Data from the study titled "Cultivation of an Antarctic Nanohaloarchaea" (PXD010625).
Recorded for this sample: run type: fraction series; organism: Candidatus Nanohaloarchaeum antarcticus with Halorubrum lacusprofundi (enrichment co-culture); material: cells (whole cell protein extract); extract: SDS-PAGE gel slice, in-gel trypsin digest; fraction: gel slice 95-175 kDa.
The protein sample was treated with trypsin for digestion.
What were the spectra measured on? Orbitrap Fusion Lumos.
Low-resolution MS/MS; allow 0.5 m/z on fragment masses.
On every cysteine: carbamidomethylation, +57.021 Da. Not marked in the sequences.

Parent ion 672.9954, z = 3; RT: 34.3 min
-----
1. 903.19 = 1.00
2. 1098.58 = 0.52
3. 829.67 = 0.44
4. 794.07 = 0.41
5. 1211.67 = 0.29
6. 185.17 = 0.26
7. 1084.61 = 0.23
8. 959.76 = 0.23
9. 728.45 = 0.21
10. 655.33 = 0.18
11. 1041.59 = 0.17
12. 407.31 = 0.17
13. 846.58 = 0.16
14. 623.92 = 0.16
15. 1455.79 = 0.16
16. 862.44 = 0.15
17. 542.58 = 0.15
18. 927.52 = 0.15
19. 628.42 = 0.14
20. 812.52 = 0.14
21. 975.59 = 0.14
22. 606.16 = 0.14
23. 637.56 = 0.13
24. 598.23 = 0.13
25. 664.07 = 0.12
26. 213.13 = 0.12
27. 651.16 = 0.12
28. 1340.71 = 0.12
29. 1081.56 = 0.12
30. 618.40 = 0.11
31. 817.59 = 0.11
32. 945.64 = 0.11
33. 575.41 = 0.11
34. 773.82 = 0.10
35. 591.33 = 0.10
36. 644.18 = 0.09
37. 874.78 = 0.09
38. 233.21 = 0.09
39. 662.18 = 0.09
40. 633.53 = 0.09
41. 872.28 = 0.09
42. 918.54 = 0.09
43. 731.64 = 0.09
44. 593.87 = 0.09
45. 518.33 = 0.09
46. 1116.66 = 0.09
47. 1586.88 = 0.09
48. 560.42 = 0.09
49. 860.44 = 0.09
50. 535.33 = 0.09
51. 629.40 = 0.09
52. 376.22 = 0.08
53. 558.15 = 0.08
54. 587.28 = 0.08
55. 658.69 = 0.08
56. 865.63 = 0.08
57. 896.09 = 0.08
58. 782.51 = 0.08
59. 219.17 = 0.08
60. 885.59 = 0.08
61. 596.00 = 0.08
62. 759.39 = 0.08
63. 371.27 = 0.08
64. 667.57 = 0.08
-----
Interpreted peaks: 407.31 (y3) | 535.33 (y4) | 812.52 (y6) | 927.52 (y7) | 1041.59 (y8) | 1098.58 (y9) | 1211.67 (y10) | 1340.71 (y11) | 1455.79 (y12) | 728.45 (y12++) | 1586.88 (y13) | 794.07 (y13++) | 829.67 (y14++) | 903.19 (y15++) | 959.76 (y16++) | 213.13 (b2) | 518.33 (y4-NH3) | 1081.56 (y9-NH3) | 185.17 (a2)
Leading candidate: VLFAMDELGNDYNKPYK, secure, 99%
Modified residues: none
Monoisotopic mass: 2015.9663 Da
Matched intensity: 50%
Bonds covered: 13 of 16
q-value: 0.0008
Precursor neutral mass: 2015.964 Da
Order not fixed by the main ion series: Y12-N13, P15-K17